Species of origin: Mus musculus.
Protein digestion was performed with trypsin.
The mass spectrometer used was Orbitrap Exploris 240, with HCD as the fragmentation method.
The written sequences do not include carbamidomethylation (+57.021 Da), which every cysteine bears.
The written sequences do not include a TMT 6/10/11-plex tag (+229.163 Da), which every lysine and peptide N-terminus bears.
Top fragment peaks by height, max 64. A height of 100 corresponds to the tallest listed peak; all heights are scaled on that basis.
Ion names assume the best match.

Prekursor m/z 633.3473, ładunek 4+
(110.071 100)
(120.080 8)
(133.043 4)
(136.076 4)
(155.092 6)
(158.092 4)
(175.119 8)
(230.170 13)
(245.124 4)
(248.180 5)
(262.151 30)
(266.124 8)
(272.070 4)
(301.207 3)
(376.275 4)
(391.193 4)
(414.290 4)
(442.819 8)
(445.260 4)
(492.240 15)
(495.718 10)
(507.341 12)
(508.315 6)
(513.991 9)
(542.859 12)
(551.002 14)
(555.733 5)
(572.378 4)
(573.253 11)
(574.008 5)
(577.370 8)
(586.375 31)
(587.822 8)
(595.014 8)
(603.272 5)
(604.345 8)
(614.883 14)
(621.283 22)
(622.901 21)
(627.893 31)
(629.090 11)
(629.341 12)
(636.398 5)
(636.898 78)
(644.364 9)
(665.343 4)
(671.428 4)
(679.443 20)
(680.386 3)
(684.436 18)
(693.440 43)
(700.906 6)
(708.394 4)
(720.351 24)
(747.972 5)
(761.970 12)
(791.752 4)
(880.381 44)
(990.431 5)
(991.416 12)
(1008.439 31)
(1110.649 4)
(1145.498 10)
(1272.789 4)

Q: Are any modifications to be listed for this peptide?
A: No, there is none to report.

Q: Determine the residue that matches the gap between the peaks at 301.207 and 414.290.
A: The difference is 113.083, which corresponds to leucine or isoleucine (L/I), residue mass 113.084.

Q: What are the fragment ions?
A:
ion	m/z
y1	175.12
y2	262.15
y3	391.19
y4	492.24
y5	621.28
y6	720.35
y7	880.38
y8	1008.44
y9	1145.50
y9++	573.25
b1	301.21
b2	414.29
b4++	442.82
b5++	507.34
b6++	542.86
b7++	586.38
b8	1272.79
b8++	636.90
b9++	693.44
b10++	761.97
b10+++	508.32
b11+++	551.00
b12+++	604.35
b14+++	680.39
y1-NH3	158.09
y2-NH3	245.12
y5-H2O	603.27
y8-H2O	990.43
y8-NH3	991.42
y8-H2O++	495.72
b7-H2O++	577.37
b8-H2O++	627.89
b9-H2O++	684.44
prec-NH3++++	629.09
HQ internal	266.12
LKEA internal	671.43
immonium H	110.07
immonium C(cam)	133.04
cleaved tag	230.17
prec-NH3++++ 13C	629.34

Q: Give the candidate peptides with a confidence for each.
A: ALLKEASTIHQCVETESR
P(correct): 99%

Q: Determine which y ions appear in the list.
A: y1, y2, y3, y4, y5, y6, y7, y8 and y9.

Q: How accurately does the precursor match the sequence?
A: Calculated m/z: 633.3479; error: -1.0 ppm.

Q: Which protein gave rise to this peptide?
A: Acyl-coenzyme A synthetase ACSM2, mitochondrial (Acsm2, Q8K0L3), residues 196 to 213.